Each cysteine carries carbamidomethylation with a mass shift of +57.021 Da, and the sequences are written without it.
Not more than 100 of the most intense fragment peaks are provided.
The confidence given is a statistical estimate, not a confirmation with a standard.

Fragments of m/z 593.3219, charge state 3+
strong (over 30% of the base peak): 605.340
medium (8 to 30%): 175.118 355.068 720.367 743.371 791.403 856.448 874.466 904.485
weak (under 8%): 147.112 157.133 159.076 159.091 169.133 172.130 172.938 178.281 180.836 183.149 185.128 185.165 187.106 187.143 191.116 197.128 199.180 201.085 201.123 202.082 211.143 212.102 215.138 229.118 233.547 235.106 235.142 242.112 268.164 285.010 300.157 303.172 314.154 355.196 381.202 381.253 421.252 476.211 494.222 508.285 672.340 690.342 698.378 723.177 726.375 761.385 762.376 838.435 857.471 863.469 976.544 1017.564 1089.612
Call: TGTFSPVALLADPSFVR
Probability: 99%
Modified residues: none | Molecular formula: C82H128N20O24 | Precursor error: +1.6 ppm | Backbone bonds with an ion: 11 of 16
Peak identities: 605.340: y5, 791.403: y7, 720.367: y6, 904.485: y8, 743.371: b8-H2O, 856.448: b9-H2O, 175.118: y1, 874.466: b9, 508.285: y4, 303.172: y5^2+, 268.164: internal PVA, 761.385: b8, 157.133: internal AL-CO, 690.342: b7, 1017.564: y9, 159.076: b2, 185.128: internal AL, 197.128: internal PV, 476.211: b5-H2O, 355.196: internal SPVA, 672.340: b7-H2O, 421.252: y3, 235.106: internal FS, 494.222: b5, 169.133: internal PV-CO, 242.112: b3-H2O

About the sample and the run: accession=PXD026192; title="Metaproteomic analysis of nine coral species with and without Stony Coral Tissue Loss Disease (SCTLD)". Conditions of this sample: organism: Dichocoenia stokesii; material: coral nubbin (tissue with skeleton). Protease for the digest: trypsin. Spectrometer: Orbitrap Fusion Lumos.